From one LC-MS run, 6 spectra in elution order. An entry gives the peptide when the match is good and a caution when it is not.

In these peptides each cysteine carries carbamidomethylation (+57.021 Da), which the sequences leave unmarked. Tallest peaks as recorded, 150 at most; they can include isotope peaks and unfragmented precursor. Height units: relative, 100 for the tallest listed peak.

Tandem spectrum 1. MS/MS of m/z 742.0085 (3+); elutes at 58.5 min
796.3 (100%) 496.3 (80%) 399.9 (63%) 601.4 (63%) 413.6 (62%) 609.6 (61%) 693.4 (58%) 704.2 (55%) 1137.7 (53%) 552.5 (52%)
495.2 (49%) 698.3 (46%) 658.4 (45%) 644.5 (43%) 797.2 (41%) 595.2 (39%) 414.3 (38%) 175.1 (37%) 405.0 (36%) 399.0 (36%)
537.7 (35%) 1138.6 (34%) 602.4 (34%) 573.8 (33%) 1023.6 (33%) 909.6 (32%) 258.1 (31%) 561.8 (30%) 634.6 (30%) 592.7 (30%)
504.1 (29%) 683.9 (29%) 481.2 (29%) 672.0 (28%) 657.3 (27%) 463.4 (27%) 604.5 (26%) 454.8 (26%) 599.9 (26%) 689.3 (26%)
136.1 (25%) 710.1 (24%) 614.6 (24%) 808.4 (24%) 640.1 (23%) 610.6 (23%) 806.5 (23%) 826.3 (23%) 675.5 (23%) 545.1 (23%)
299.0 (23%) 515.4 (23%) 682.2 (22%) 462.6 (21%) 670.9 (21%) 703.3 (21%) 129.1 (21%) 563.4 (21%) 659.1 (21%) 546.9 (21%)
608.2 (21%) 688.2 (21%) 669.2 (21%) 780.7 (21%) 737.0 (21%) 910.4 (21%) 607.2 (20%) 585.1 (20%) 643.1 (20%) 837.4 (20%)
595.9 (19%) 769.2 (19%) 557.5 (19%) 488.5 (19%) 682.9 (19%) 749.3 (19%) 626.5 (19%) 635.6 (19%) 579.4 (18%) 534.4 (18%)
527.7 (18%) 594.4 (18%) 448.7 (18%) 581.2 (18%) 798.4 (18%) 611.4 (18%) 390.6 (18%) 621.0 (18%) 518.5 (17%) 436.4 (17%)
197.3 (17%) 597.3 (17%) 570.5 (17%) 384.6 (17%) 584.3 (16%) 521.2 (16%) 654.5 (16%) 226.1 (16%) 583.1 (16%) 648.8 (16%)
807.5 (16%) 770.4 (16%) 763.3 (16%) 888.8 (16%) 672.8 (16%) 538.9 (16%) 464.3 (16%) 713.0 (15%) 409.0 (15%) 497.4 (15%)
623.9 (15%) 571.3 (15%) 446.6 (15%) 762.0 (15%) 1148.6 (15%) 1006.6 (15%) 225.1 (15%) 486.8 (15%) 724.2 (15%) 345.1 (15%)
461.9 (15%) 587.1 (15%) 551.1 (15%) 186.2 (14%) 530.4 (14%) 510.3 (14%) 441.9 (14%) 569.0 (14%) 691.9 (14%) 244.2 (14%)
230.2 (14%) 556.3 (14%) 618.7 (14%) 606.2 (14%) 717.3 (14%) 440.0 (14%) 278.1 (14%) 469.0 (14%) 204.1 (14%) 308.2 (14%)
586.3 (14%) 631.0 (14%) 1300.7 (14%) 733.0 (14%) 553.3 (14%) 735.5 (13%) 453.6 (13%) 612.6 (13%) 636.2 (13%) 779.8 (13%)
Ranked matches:
1. RTS[Phospho]STSSHYNNINADLHAR [long shot, 35%]
2. RTSS[Phospho]TSSHYNNINADLHAR [long shot, 25%]
3. RTSST[Phospho]SSHYNNINADLHAR [long shot, 15%]
4. RTSSTSS[Phospho]HYNNINADLHAR [long shot, 10%]
Positional isomers that this scan does not fully resolve.
Protein match: MAP kinase kinase PBS2 (PBS2, P08018) | Residues: 35-53 | Taxon: Saccharomyces cerevisiae
Assignments (first sequence): imm. Y (136.1), y1 (175.1), a2 (230.2), b2 or b5-H3PO4 2+ (258.1), y7 2+ (399.0), b8-H3PO4 2+ (413.6), b9-H3PO4 2+ or b4-NH3 (495.2), y4 (496.3), y4 isotope (497.4), b10-H3PO4 2+ (552.5), b10 2+ (601.4), b11-H3PO4 2+ (609.6), b11 2+ (658.4), y6 or b6-H2O (682.2), b7-H3PO4 (689.3), y7 (796.3), y7 isotope (797.2), y14 2+ (806.5), b8-H3PO4 (826.3), y8 (909.6), y8 isotope (910.4), y9 (1023.6), y10 (1137.7), y10 isotope (1138.6), y11 (1300.7)

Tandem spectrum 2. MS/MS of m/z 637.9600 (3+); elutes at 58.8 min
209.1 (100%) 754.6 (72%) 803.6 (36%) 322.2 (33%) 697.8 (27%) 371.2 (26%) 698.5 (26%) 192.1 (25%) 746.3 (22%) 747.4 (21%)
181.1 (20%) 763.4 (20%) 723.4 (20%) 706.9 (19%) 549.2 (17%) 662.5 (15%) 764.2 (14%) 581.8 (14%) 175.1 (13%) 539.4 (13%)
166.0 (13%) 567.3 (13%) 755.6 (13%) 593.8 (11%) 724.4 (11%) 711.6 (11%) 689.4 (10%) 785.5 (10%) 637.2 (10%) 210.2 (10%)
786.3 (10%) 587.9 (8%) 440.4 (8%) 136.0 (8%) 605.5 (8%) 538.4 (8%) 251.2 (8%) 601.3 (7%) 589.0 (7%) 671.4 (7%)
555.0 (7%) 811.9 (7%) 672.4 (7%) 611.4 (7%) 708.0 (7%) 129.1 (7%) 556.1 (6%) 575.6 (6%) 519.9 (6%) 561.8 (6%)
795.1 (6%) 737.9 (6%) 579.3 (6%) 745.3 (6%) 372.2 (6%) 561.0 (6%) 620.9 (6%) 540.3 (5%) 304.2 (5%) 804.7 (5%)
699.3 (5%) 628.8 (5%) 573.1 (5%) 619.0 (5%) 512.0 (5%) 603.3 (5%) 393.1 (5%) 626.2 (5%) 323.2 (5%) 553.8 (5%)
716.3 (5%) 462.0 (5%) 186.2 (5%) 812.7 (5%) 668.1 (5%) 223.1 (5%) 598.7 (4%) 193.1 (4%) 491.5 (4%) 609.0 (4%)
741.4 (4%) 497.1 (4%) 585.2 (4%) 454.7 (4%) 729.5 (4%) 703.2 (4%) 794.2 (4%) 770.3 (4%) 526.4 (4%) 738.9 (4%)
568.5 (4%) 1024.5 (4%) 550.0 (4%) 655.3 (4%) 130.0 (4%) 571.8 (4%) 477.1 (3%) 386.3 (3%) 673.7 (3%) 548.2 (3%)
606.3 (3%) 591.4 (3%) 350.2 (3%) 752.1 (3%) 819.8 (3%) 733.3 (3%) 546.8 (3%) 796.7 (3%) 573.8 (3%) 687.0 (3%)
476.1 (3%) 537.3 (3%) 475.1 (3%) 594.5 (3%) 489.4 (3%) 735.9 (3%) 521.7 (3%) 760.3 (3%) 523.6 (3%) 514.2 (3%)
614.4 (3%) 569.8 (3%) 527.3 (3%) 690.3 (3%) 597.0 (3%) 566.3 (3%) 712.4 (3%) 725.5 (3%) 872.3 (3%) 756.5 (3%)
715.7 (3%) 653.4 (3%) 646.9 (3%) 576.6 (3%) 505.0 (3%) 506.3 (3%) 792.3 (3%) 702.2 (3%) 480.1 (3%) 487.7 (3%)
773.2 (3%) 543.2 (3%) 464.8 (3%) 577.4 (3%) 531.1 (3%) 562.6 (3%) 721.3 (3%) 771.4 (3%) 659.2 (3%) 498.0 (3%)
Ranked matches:
1. AHLASNSSRS[Phospho]PSVS[Phospho]PVR [likely, 65%]
2. AHLASNSS[Phospho]RSPSVS[Phospho]PVR [long shot, 25%]
Positional isomers that this scan does not fully resolve.
Protein match: GLC7-interacting protein 4 (GIP4, P39732) | Residues: 488-504 | Taxon: Saccharomyces cerevisiae
Assignments (first sequence): y1 (175.1), a2 (181.1), b2 (209.1), b3 (322.2), y3 (371.2), y3 isotope (372.2), y4-H3PO4 or y11 3+ (440.4), y4 (538.4), y5-H3PO4 (539.4), y5-H3PO4 isotope (540.3), y10-H3PO4 2+ (567.3), parent-H3PO4 3+ (605.5), y13-H3PO4 2+ (711.6), y7-H3PO4 (723.4), y15-H3PO4 2+ (803.6)

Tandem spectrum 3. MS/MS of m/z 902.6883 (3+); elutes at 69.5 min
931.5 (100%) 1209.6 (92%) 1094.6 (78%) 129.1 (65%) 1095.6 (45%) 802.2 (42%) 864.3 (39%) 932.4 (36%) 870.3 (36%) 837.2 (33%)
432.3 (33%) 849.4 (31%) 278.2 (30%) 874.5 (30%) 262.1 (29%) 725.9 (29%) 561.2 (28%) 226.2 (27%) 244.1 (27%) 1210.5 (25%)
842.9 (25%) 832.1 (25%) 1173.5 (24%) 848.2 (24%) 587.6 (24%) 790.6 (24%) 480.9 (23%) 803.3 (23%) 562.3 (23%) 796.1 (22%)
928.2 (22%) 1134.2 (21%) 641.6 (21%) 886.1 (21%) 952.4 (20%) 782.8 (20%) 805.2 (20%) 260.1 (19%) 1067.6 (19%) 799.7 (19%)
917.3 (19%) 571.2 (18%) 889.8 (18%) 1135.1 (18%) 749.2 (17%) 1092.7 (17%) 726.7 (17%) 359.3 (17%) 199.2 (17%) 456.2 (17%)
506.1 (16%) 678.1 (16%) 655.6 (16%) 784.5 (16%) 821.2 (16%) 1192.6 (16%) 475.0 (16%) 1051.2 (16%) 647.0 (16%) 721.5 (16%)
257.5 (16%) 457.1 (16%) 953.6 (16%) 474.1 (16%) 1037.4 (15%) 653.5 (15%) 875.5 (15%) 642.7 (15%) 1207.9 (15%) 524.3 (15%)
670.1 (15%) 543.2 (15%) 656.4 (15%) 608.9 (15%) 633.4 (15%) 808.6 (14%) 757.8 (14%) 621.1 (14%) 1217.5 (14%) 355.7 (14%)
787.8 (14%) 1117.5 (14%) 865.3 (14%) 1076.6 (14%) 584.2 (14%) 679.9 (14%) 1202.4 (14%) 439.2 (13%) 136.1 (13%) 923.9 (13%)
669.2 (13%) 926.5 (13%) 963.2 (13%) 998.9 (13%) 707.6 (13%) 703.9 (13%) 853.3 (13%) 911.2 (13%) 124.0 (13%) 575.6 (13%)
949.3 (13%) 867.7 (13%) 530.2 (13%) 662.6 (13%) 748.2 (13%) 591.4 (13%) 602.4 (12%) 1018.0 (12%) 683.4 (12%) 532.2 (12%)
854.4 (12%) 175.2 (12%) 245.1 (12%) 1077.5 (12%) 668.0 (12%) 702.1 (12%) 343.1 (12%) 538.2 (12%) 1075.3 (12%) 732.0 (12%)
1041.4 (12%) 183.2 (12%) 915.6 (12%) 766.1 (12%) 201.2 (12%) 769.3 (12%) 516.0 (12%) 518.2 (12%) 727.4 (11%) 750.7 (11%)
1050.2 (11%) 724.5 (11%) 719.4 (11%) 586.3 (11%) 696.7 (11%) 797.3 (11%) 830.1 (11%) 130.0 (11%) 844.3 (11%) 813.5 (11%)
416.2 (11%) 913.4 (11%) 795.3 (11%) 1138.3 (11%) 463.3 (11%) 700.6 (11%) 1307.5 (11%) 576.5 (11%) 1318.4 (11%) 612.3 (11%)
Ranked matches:
1. GM[Oxidation]HDNNGADLDDKDYGS[Phospho]EDEAVSR [very likely, 95%]
Mass error: +9.1 ppm | Protein match: Something about silencing protein 10 (SAS10, Q12136) | Residues: 461-484 | Taxon: Saccharomyces cerevisiae
Assignments: imm. Y (136.1), y1 (175.2), y2 (262.1), b6 2+ or y3-H2O (343.1), y4 (432.3), y5 (561.2), b5 (571.2), b14 2+ (757.8), y22-H3PO4 3+ (802.2), y7 (805.2), parent-H3PO4 3+ (870.3), y8-H3PO4 (874.5), y8-H3PO4 isotope (875.5), y15 2+ (889.8), b9 (928.2), y9-H3PO4 (931.5), y9-H3PO4 isotope (932.4), b10 (1041.4), y10-H3PO4 (1094.6), y10-H3PO4 isotope (1095.6), b21 2+ (1173.5), y10 (1192.6), y11-H3PO4 (1209.6), y11-H3PO4 isotope (1210.5), y11 (1307.5)

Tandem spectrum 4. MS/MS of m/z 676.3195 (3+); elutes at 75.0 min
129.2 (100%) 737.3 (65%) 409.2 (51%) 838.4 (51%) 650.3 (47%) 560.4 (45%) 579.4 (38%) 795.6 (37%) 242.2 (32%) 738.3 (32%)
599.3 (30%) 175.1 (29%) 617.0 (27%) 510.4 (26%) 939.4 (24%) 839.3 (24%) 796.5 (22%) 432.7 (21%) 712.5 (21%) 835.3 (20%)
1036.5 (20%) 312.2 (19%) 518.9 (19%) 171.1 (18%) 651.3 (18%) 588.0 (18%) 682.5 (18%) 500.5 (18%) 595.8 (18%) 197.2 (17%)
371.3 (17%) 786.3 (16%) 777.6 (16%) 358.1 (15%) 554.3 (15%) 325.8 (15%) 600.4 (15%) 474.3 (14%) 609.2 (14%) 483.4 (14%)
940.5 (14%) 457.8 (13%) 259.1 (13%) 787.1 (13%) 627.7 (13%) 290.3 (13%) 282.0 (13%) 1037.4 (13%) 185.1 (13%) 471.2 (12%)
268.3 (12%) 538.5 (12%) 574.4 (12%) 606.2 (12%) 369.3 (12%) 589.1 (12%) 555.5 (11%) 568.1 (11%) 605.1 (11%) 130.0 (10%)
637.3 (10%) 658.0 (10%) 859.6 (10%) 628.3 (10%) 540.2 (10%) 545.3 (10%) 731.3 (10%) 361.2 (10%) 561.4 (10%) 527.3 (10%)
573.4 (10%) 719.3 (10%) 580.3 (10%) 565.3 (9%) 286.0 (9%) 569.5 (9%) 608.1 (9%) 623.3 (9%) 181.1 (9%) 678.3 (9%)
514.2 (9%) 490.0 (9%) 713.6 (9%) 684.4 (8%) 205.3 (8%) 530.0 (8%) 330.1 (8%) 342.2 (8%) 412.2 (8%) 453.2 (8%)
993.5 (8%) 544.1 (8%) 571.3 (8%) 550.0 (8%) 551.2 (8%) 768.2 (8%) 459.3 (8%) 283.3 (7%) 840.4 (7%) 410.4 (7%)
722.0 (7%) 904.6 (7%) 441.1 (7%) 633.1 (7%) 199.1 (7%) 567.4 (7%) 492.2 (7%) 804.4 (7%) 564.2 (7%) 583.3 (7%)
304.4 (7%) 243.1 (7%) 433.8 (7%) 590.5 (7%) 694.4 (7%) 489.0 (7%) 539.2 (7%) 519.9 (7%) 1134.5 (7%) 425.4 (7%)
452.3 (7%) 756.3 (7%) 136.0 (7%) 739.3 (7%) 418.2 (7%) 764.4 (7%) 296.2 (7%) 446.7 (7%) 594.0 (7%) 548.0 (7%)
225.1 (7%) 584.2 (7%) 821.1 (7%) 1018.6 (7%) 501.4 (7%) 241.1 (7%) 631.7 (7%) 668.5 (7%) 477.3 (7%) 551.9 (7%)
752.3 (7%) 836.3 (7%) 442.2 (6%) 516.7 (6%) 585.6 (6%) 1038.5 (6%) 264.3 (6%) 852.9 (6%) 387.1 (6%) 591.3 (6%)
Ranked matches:
1. LKEEVLT[Phospho]PTTSAS[Phospho]TPHR [likely, 65%]
2. LKEEVLT[Phospho]PTTSAST[Phospho]PHR [long shot, 30%]
Positional isomers that this scan does not fully resolve.
Protein match: Low affinity vacuolar monovalent cation/H(+) antiporter (VNX1, P42839) | Residues: 20-36 | Taxon: Saccharomyces cerevisiae
Assignments (first sequence): y1 (175.1), y3 2+ (205.3), b2 (242.2), y2 (312.2), b3 (371.3), y3 (409.2), b8-H3PO4 2+ (446.7), b10-H3PO4 2+ (548.0), y5-H3PO4 (579.4), y5-H3PO4 isotope (580.3), b5 (599.3), b5 isotope (600.4), y6-H3PO4 (650.3), y6-H3PO4 isotope (651.3), b6 (712.5), b6 isotope (713.6), y6-NH3 (731.3), y7-H3PO4 (737.3), y7-H3PO4 isotope (738.3), y13 2+ (764.4), b7-H3PO4 (795.6), b7-H3PO4 isotope (796.5), y7 (835.3), y7 isotope (836.3), y8-H3PO4 (838.4), y8-H3PO4 isotope (839.3), y9-H3PO4 (939.4), y9-H3PO4 isotope (940.5), y10-H3PO4 (1036.5), y10 (1134.5)

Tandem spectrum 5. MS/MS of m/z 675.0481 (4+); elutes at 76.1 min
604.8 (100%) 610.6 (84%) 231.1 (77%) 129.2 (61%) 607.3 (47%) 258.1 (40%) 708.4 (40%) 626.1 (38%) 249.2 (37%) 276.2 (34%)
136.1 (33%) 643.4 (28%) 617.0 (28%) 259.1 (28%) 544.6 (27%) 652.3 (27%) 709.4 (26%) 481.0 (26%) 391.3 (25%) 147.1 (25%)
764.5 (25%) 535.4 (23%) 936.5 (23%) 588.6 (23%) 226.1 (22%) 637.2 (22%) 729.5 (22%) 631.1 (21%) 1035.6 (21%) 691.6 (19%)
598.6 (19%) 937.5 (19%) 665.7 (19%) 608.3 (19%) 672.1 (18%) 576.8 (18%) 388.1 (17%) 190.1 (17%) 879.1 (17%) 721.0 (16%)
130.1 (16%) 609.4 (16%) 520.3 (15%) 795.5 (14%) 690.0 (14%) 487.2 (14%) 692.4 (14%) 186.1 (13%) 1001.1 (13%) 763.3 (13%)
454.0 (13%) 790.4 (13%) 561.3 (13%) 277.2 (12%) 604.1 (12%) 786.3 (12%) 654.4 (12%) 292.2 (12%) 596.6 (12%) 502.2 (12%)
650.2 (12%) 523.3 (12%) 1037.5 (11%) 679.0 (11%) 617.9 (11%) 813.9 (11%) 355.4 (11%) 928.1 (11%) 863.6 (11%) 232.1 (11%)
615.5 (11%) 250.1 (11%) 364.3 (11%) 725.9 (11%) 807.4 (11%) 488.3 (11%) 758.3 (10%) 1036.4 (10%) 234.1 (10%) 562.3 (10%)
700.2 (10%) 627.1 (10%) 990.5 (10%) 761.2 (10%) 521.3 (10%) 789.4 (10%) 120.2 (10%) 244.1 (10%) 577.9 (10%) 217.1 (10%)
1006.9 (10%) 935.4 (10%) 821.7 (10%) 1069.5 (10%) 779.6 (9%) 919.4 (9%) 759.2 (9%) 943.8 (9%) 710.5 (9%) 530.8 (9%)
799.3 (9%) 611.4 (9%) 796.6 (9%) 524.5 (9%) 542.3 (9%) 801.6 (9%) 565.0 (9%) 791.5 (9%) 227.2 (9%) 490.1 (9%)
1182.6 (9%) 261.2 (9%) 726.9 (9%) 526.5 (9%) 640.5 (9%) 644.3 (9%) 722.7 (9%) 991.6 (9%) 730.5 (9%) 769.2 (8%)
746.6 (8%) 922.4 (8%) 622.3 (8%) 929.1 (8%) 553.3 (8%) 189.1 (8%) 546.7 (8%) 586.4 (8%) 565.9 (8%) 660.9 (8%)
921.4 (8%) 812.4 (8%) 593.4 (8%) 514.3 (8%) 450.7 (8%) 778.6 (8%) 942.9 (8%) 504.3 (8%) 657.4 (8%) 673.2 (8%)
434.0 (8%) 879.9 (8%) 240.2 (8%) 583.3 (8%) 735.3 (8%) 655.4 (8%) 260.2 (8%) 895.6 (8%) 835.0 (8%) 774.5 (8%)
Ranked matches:
1. EFEYKDQDQSS[Phospho]PKVEVTSEDEK [very likely, 85%]
2. EFEYKDQDQS[Phospho]SPKVEVTSEDEK [long shot, 15%]
Positional isomers that this scan does not fully resolve.
Mass error: +9.4 ppm | Protein match: 3-isopropylmalate dehydratase (LEU1, P07264) | Residues: 478-499 | Taxon: Saccharomyces cerevisiae
Assignments (first sequence): y1-H2O (129.2), imm. Y (136.1), y1 (147.1), a2 (249.2), y2 (276.2), y3 (391.3), y4-H2O (502.2), y4 (520.3), y5 (607.3), y5 isotope (608.3), y6 (708.4), y7-H2O (789.4), y7-NH3 (790.4), y7 (807.4), b6 (812.4), y8-NH3 (919.4), b7-H2O (922.4), y8 (936.5), y17 2+ (1001.1), y9 (1035.6), y9 isotope (1036.4)

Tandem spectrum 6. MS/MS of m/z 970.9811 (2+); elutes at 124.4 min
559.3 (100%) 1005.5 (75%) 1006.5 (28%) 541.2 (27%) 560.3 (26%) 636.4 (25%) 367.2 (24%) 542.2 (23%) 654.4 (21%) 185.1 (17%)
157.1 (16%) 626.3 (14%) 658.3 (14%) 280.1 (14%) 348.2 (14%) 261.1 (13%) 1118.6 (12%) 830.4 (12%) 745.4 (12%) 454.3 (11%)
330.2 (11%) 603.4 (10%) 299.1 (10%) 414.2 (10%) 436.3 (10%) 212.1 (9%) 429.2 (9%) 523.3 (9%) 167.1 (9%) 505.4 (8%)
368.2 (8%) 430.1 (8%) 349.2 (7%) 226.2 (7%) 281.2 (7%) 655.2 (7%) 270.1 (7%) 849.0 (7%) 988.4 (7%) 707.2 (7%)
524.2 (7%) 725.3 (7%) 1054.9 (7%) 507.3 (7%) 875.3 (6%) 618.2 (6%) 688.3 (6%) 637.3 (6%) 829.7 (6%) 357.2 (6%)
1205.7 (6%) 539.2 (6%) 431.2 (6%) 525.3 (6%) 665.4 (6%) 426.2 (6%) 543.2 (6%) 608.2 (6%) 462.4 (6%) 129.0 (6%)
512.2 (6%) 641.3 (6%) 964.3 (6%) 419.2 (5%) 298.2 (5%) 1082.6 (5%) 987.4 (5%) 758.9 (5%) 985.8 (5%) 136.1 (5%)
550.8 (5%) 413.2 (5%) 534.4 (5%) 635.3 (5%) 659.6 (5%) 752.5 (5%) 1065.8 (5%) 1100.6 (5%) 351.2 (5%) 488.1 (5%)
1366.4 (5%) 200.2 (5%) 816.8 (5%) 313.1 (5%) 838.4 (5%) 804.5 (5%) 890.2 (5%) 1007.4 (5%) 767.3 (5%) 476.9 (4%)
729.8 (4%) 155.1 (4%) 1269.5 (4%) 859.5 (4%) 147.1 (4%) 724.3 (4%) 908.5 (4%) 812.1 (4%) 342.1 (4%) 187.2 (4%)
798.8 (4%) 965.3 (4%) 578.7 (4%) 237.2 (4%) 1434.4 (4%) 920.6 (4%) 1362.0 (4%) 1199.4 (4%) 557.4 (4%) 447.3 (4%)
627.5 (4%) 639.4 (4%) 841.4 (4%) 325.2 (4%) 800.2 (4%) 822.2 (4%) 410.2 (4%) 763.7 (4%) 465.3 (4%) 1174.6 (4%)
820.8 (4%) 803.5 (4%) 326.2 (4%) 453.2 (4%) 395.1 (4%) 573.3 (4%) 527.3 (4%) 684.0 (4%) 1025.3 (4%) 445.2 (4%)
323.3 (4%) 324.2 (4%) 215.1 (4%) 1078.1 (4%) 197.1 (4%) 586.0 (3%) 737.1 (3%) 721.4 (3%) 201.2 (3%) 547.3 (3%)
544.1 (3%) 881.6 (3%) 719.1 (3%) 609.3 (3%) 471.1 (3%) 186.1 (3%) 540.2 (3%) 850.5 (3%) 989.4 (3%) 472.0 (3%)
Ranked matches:
1. AIPS[Phospho]LSSSIPYSVPNSNK [toss-up, 55%]
2. AIPSLS[Phospho]SSIPYSVPNSNK [long shot, 25%]
3. AIPSLSS[Phospho]SIPYSVPNSNK [long shot, 15%]
Positional isomers that this scan does not fully resolve.
Protein match: Nitrogen permease reactivator protein (NPR1, P22211) | Residues: 162-179 | Taxon: Saccharomyces cerevisiae
Assignments (first sequence): imm. Y (136.1), y1 (147.1), a2 (157.1), b2-H2O (167.1), b2 (185.1), y2 (261.1), y3-H2O (330.2), y3 (348.2), b4-H3PO4 (351.2), y4-NH3 (445.2), y5-H2O (541.2), y5 (559.3), y5 isotope (560.3), y11 2+ (603.4), y6-NH3 (641.3), y6 (658.3), b8-H3PO4 (725.3), y7 (745.4), b9-H3PO4 (838.4), y8 (908.5), y9-NH3 (988.4), y9-NH3 isotope (989.4), y9 (1005.5), y9 isotope (1006.5), y10-H2O (1100.6), y10 (1118.6), y11 (1205.7)

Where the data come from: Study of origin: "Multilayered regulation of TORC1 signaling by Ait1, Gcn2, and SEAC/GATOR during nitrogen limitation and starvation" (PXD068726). Sample species: Saccharomyces cerevisiae. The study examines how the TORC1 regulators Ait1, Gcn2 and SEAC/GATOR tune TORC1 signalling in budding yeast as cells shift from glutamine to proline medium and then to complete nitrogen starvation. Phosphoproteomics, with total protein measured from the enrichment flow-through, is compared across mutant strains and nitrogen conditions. Peptides were produced with trypsin as the protease. Instrument of acquisition: Orbitrap Fusion Lumos. Low-resolution MS/MS; allow 0.5 m/z on fragment masses.